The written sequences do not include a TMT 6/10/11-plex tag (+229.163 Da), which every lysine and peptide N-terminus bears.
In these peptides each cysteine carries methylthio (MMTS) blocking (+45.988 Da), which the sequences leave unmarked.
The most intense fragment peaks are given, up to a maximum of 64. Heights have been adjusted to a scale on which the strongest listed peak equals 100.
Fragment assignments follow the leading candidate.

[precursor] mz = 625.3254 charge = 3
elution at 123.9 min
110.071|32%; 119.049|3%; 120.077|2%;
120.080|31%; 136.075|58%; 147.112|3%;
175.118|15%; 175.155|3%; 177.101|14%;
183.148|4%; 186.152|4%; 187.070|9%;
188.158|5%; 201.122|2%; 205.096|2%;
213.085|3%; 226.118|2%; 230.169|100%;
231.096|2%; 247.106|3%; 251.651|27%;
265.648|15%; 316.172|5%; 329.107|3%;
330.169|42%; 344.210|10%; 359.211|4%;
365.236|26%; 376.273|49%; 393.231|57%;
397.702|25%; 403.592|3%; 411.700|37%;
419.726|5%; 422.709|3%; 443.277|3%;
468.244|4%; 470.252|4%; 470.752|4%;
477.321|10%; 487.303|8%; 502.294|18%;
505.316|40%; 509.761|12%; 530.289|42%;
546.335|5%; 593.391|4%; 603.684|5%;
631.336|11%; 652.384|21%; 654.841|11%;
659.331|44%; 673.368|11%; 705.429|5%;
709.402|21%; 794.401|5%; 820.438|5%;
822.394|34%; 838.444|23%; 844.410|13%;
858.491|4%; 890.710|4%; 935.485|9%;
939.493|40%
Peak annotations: 376.273 -> y1 +K, 505.316 -> y2 +E, 652.384 -> y3 +F, 709.402 -> y4 +G, 838.444 -> y5 +E, 419.726 -> y5++, 939.493 -> y6 +T, 470.252 -> y6++, 393.231 -> b1 +Y, 530.289 -> b2 +H, 265.648 -> b2++, 659.331 -> b3 +E, 330.169 -> b3++, 822.394 -> b4 +Y, 411.700 -> b4++, 935.485 -> b5 +I, 468.244 -> b5++, 487.303 -> y2-H2O, 820.438 -> y5-H2O, 509.761 -> b6-H2O++, 365.236 -> a1, 502.294 -> a2, 631.336 -> a3, 794.401 -> a4, 177.101 -> int GF-CO, 187.070 -> int EG, 205.096 -> int GF, 213.085 -> int TE-H2O, 231.096 -> int TE, 110.071 -> Imm-H, 120.080 -> Imm-F, 136.075 -> Imm-Y, 230.169 -> cleaved tag, 470.752 -> y6++ iso1
Best hit: YHEYITEGFEK
Probability: 0.99
Mods: only the fixed ones
Molecular formula: C82[13C]8H130N16[15N]2O25
Theoretical neutral mass: 1872.9664 Da
Mass error: -6.4 ppm
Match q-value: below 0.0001
Order taken from the database: none

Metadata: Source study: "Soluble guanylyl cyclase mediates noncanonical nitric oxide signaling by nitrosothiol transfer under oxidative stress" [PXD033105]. The study covers Mus musculus and Rattus norvegicus. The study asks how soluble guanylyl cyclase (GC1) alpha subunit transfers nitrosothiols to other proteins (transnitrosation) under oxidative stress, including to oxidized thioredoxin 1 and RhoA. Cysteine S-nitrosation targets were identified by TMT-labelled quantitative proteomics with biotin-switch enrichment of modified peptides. The digesting enzyme was trypsin. The instrument used was Q Exactive HF.